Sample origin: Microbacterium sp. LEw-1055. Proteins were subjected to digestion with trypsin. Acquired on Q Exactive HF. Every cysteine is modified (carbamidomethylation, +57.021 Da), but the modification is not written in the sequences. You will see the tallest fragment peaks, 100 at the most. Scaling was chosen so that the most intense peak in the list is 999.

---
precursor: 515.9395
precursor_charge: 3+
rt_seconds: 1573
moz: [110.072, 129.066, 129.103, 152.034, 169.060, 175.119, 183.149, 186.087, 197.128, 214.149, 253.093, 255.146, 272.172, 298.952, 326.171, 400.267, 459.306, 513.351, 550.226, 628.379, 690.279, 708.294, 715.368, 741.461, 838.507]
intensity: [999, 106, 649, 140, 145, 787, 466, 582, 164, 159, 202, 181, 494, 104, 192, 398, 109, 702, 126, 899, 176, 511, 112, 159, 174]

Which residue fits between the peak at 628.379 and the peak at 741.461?
The residue mass of leucine or isoleucine (L/I) is 113.084, which matches the gap of 113.082.

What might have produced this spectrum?
PEHDASAPIDIKPR [99%]

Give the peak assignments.
175.119 (y1), 272.172 (y2), 400.267 (y3), 513.351 (y4), 628.379 (y5), 741.461 (y6), 838.507 (y7), 550.226 (b5), 708.294 (b7), 255.146 (y2-NH3), 690.279 (b7-H2O), 253.093 (int(HD)), 326.171 (int(PID)), 110.072 (Imm-H)

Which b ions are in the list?
b5 and b7.